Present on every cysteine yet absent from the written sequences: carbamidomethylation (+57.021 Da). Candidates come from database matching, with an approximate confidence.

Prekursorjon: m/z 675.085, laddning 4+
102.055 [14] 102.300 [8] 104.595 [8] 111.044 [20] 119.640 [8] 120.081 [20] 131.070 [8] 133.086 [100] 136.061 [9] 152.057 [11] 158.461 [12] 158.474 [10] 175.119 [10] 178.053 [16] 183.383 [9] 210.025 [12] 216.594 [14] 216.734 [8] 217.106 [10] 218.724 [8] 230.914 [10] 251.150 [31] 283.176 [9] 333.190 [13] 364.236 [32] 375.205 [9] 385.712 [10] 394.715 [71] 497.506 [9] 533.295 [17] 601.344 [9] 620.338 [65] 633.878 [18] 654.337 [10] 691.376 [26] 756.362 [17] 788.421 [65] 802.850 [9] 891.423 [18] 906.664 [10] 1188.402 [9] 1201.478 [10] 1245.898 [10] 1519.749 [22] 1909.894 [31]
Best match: IHLFMGGVGNDGHIAFNEPASSLASR
Est. probability: 90%
Modifications: none | Theoretical neutral mass: 2696.3129 Da | Share of listed intensity explained: 50% | Bond coverage: 9 of 25 | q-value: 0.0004 | Source protein: Glucosamine-6-phosphate deaminase (nagB, P0A760) | Taxon: Escherichia coli | Neutral mass: 2696.311 Da | Residues the ladder does not order: I1-H2, F4-A15, F16-E18, S22-L23, A24-S25
Peak assignments:
394.715,y8++
620.338,y6
788.421,y8
364.236,b3
251.150,b2
1909.894,b18
691.376,y7
1519.749,b15
120.081,immonium F
533.295,y5
102.055,immonium E
333.190,y3
385.712,y8-H2O++
175.119,y1

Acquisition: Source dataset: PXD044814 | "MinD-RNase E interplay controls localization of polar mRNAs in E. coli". Source organism: Escherichia coli. The sample: strain: chi1488 (minicell-producing); material: minicells (cell poles); extract: anti-GFP pull-down of MS2-GFP-bound RNA, on-bead tryptic digest. Digestion was done with trypsin. The instrument in this experiment was Q Exactive Plus. Peaks come from MaxQuant's processed lists, in which most multiply charged fragments are given as 1+.